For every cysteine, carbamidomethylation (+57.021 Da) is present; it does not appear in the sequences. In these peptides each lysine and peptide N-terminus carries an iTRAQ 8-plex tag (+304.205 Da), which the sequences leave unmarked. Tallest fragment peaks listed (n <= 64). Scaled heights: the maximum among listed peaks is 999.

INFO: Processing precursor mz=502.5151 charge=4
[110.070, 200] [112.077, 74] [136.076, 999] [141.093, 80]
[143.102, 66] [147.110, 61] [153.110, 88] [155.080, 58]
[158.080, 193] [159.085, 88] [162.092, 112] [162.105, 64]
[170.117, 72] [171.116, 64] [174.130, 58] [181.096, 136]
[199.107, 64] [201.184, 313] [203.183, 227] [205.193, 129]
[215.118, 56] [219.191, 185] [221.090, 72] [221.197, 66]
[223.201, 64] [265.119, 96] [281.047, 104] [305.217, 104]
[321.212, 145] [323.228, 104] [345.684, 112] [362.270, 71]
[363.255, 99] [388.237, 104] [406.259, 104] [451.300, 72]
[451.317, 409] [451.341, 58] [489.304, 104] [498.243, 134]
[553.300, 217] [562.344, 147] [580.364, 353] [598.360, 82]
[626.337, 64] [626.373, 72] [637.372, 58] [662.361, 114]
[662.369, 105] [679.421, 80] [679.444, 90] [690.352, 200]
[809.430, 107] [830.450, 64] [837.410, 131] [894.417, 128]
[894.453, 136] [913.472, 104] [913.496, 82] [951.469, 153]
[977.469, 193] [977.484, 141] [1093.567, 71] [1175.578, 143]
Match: TM[+15.9949]HFGTPTAYEK, 99%
Backbone bonds with an ion: 8 of 11
Observed mass: 2006.031 Da
Order taken from the database: P7-Y10
Fragment annotation:
m/z 110.070: imm. H
m/z 136.076: imm. Y
m/z 181.096: TP-H2O internal
m/z 199.107: TP internal
m/z 345.684: b(3)++
m/z 406.259: b(1)
m/z 451.317: y(1)
m/z 498.243: b(6)++
m/z 553.300: b(2)
m/z 562.344: y(2)-H2O
m/z 580.364: y(2)
m/z 662.361: a(3)
m/z 690.352: b(3)
m/z 809.430: a(4)
m/z 837.410: b(4)
m/z 894.453: b(5)
m/z 977.484: b(6)-H2O
m/z 1175.578: b(8)-H2O

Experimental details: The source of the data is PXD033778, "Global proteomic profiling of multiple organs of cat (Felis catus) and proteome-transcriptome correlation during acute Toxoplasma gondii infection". Sample source (organism): Felis catus. Conditions of this sample: time: 7 days post-infection. Digestion was done with trypsin. Acquisition was done on TripleTOF 5600.